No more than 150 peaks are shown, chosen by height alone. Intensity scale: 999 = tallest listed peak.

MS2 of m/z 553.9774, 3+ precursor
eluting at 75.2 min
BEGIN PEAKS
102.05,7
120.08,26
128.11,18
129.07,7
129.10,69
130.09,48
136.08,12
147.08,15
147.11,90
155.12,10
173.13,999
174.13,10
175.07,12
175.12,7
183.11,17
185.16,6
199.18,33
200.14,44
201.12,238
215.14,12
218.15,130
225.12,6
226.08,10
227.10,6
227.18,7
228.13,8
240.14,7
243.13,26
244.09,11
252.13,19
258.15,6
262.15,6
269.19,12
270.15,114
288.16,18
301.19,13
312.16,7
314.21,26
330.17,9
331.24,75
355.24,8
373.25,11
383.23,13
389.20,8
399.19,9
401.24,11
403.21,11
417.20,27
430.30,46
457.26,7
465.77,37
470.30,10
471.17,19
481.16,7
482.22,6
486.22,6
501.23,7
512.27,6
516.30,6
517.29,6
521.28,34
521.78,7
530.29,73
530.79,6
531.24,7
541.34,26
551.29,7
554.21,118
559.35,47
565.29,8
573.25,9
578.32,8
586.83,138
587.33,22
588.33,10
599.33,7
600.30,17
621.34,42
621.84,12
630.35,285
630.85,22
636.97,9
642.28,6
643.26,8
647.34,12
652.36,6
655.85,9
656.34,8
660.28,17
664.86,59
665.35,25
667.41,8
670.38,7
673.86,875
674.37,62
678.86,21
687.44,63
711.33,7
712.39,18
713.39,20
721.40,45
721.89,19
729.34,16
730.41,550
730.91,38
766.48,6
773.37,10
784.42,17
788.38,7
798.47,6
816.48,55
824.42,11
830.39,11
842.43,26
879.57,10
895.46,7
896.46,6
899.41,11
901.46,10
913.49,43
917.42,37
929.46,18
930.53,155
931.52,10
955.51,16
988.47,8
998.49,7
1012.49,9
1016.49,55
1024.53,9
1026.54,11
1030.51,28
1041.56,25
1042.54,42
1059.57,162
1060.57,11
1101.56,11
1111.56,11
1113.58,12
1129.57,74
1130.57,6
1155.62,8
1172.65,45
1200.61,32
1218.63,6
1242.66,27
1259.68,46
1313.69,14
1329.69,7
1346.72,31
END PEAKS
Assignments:
ion	m/z
a2	173.13
y12 2+	673.86
b7	730.41
y11 2+	630.35
b2	201.12
y9	1059.57
y8	930.53
y10 2+	586.83
y2	218.15
internal ISS-H2O	270.15
y1	147.11
y3	331.24
y9 2+	530.29
y1-H2O	129.10
y6	687.44
y12 2+ M+1	674.37
y12-H2O 2+	664.86
y7	816.48
y1-NH3	130.09
y5	559.35
y11	1259.68
y4	430.30
y10	1172.65
y13-H2O 2+	721.40
y2-H2O	200.14
y9-NH3	1042.54
y11-H2O 2+	621.34
y8 2+	465.77
y9-H2O 2+	521.28
internal LI-CO	199.18
y12	1346.72
y11-NH3	1242.66
internal SSLE	417.20
y5-H2O	541.34
b3	314.21
internal LE	243.13
y9-H2O	1041.56
b12 2+	665.35
y10 2+ M+1	587.33
y11 2+ M+1	630.85
b13-NH3 2+	713.39
internal ISS	288.16
b7-H2O	712.39
b2-H2O	183.11
internal SS-CO	147.08
b4-H2O	383.23
internal SS	175.07
y11-NH3 2+	621.84
internal LE-CO	215.14
internal EN	244.09
y9 M+1	1060.57
b4	401.24
a4	373.25
a2 M+1	174.13
internal KEVL	470.30
internal EN-H2O	226.08
internal SLE	330.17
y10-NH3 2+	578.32
b10 2+	551.29
y8-NH3 2+	457.26
y9-NH3 2+	521.78
internal ENEK	501.23
immonium E	102.05
internal LI	227.18
b12	1329.69
internal EK-H2O	240.14
internal SLE-H2O	312.16
y9 2+ M+1	530.79
y7-H2O	798.47
internal LENE	486.22
internal LE-H2O	225.12
internal EK	258.15
Possible identities: {"SLISSLENEKEVLAK": "near certain"}
Mods: none; Monoisotopic mass: 1658.9091 Da; Precursor mass error: +0.8 ppm; Bonds covered: 13 of 14; Protein: MAR-binding filament-like protein 1-1 (KIW84_074473, A0A9D4ZZZ5); Position in protein: 716-730; Protein's organism: Pisum sativum; Neutral mass: 1658.910 Da

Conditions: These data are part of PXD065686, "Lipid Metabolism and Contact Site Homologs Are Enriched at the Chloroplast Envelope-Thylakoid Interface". The biological source of the sample is Lathyrus oleraceus. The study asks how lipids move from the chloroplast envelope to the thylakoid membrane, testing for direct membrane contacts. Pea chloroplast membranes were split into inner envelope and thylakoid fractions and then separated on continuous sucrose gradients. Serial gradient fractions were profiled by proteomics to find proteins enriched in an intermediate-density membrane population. Pea chloroplasts were lysed, and membranes were separated on discontinuous then continuous sucrose gradients. Fractions were TCA-precipitated, gel-loaded and digested in-gel with trypsin. Peptides were run by nano-LC-MS/MS on a CSH C18 column with an Orbitrap Eclipse and searched with Mascot. Conditions of this sample: material: chloroplast membrane fraction; extract: sucrose gradient membrane fraction, in-gel tryptic digest. The sample was digested using trypsin. Note that the instrument was Orbitrap Eclipse.